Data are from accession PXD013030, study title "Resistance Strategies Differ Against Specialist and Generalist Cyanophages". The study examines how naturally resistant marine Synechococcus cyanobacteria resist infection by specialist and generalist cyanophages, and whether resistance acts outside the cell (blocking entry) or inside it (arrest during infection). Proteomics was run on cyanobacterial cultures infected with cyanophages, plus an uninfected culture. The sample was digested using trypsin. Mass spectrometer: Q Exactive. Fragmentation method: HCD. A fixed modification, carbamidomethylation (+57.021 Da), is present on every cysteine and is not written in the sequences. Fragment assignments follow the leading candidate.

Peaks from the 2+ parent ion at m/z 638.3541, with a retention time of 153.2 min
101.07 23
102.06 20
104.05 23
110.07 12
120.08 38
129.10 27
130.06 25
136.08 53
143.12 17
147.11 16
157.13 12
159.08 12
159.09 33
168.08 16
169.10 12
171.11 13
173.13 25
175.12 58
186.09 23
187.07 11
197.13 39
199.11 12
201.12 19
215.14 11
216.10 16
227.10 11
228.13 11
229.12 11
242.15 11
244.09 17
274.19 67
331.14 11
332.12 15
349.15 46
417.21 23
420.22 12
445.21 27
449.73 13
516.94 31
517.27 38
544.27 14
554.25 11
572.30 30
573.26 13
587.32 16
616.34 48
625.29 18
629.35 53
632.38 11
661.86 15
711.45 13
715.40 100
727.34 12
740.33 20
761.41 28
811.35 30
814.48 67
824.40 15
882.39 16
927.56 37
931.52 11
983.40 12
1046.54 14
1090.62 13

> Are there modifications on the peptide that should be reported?
No, none.

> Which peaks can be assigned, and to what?
101.07 [a1] | 136.08 [immonium Y] | 168.08 [b2-H2O] | 175.12 [y1] | 186.09 [b2] | 216.10 [QD-CO internal] | 228.13 [VQ internal] | 244.09 [QD internal] | 274.19 [y2] | 331.14 [b3-H2O] | 332.12 [b3-NH3] | 349.15 [b3] | 445.21 [b4-NH3] | 517.27 [y4] | 544.27 [b5-NH3] | 616.34 [y5] | 629.35 [precursor-H2O 2+] | 715.40 [y6] | 814.48 [y7] | 927.56 [y8] | 1090.62 [y9]

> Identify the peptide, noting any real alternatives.
QGYLVVVQDVR
Estimated probability: 99%
Probable co-eluting peptide: MPDGIELVASSR, charge 2, m/z 637.82; its peaks: 420.22 [y4] | 761.41 [y7] | 931.52 [y9] | 1046.54 [y10]